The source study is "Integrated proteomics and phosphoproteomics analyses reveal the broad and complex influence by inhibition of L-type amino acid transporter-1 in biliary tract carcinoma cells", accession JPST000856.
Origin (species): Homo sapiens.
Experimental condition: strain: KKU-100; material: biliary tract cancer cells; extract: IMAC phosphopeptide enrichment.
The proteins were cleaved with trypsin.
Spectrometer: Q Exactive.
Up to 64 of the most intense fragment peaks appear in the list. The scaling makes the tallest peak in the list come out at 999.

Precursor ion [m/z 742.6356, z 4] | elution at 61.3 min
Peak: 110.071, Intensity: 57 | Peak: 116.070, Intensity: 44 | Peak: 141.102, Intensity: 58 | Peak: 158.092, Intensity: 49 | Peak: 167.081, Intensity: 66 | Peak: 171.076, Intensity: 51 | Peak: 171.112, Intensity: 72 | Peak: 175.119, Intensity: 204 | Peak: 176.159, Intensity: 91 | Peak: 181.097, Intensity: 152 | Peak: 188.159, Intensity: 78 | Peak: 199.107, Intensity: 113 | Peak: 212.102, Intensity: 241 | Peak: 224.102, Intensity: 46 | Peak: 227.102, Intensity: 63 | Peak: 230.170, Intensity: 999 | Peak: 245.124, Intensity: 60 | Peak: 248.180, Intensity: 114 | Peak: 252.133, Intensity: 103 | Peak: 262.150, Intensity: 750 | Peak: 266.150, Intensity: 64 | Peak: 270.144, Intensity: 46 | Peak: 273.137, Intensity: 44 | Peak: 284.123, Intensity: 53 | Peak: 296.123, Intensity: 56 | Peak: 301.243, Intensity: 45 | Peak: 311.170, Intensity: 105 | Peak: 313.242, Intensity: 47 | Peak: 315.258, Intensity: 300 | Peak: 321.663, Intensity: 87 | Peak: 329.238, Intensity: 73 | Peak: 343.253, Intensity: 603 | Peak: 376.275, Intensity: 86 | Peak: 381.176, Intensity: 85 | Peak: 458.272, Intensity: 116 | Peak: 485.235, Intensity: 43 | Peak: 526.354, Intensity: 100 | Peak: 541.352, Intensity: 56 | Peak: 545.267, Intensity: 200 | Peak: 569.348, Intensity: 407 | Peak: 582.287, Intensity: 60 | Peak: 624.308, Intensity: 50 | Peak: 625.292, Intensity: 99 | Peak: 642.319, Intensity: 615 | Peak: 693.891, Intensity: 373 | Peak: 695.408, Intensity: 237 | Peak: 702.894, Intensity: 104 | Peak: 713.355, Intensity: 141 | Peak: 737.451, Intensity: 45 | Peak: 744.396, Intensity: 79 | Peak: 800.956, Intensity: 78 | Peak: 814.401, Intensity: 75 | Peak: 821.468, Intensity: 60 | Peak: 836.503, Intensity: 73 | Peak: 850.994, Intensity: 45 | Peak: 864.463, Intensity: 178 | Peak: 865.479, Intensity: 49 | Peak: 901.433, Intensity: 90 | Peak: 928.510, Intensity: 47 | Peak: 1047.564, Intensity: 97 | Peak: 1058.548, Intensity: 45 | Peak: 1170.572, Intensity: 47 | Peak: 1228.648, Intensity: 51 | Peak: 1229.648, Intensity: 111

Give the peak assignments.
230.170 -> cleaved tag; 262.150 -> y2; 642.319 -> y6; 343.253 -> b1; 569.348 -> b3; 315.258 -> a1; 212.102 -> int. PN; 695.408 -> b9-H3PO4(2+); 175.119 -> y1; 545.267 -> y5; 864.463 -> b6-H3PO4; 181.097 -> int. PT-H2O; 713.355 -> y7; 199.107 -> int. PT; 311.170 -> int. PNV; 252.133 -> int. PTA-H2O; 526.354 -> int. PAK[TMT6plex]; 625.292 -> y6-NH3; 901.433 -> y9; 321.663 -> y6(2+); 381.176 -> int. PPAD; 744.396 -> b9(2+); 800.956 -> b11-H3PO4(2+); 814.401 -> y8; 171.112 -> int. PT-CO; 266.150 -> int. APP; 227.102 -> int. PE; 245.124 -> y2-NH3; 541.352 -> a3; 284.123 -> int. PAD; 624.308 -> y6-H2O; 158.092 -> y1-NH3; 1170.572 -> y12; 270.144 -> int. PTA; 737.451 -> int. PAK[TMT6plex]PN; 273.137 -> y5(2+)

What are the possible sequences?
  [TMT6plex]-IPEPES[Phospho]PAK[TMT6plex]PNVPTASTAPPADSR, 99%

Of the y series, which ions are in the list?
y1, y2, y5, y6, y7, y8, y9 and y12.